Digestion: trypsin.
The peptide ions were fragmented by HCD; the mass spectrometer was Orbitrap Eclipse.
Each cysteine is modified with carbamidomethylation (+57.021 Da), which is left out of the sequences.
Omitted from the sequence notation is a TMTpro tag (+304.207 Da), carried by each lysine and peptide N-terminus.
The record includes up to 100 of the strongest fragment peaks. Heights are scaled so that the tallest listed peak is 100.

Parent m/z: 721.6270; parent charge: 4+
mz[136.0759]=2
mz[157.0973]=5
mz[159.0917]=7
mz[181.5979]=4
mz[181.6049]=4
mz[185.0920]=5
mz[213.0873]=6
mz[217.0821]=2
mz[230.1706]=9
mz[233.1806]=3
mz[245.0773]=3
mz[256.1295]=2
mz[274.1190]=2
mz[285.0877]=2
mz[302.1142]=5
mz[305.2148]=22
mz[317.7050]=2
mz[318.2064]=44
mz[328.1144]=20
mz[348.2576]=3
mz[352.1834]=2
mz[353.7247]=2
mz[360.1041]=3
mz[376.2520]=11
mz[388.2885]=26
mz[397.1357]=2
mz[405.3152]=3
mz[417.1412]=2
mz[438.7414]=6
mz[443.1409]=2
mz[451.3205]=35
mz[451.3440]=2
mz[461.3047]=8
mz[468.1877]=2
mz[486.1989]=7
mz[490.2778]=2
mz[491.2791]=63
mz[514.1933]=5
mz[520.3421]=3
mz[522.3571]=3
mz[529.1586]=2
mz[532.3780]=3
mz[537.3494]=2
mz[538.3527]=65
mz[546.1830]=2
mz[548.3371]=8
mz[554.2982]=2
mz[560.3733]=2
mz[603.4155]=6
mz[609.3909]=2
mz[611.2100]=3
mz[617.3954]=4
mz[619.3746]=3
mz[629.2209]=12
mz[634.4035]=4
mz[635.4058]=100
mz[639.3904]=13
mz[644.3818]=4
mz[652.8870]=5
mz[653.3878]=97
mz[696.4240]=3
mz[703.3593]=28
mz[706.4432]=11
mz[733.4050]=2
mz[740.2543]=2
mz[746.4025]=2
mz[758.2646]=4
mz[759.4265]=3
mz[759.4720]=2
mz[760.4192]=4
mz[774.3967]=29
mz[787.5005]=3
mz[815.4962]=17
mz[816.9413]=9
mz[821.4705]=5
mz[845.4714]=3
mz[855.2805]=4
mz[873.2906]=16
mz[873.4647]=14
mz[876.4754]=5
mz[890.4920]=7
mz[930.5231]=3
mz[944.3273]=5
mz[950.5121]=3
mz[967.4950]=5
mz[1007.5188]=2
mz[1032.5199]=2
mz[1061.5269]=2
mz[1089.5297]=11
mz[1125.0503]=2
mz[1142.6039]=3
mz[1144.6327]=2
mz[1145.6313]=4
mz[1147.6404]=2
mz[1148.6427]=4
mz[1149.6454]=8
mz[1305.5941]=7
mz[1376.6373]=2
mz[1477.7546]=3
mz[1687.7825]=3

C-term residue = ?
Lysine (K)

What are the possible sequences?
ADPDAVKPDDWDEDAPSK
Assignment confidence: 99%

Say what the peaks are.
[(451.3205, "y1"), (538.3527, "y2"), (635.4058, "y3"), (318.2064, "y3 2+"), (706.4432, "y4"), (353.7247, "y4 2+"), (821.4705, "y5"), (950.5121, "y6"), (376.2520, "b1"), (491.2791, "b2"), (703.3593, "b4"), (774.3967, "b5"), (873.4647, "b6"), (653.3878, "b7 2+"), (759.4265, "b9 2+"), (816.9413, "b10 2+"), (967.4950, "b12 2+"), (1089.5297, "b14 2+"), (1125.0503, "b15 2+"), (520.3421, "y2-H2O"), (617.3954, "y3-H2O"), (644.3818, "b7-H2O 2+"), (348.2576, "a1"), (746.4025, "a5"), (845.4714, "a6"), (157.0973, "internal PS-CO"), (185.0920, "internal PS"), (213.0873, "internal DP"), (217.0821, "internal DE-CO"), (245.0773, "internal DE"), (256.1295, "internal APS"), (274.1190, "internal DW-CO"), (302.1142, "internal DW"), (328.1144, "internal DPD"), (360.1041, "internal DED"), (417.1412, "internal DDW"), (514.1933, "internal PDDW"), (532.3780, "internal VK"), (546.1830, "internal DWDE"), (603.4155, "internal AVK"), (629.2209, "internal PDDWD"), (758.2646, "internal PDDWDE"), (760.4192, "internal KPDD"), (815.4962, "internal PDAVK"), (159.0917, "W immonium"), (305.2148, "cleaved tag")]

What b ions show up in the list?
b1, b2, b4, b5, b6, b7, b9, b10, b12, b14 and b15.

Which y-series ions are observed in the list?
y1, y2, y3, y4, y5 and y6.

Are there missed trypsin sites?
The peptide contains none.

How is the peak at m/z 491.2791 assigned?
The peak at m/z 491.2791 belongs to b2, i.e. the first 2 residues (AD), charge 1+.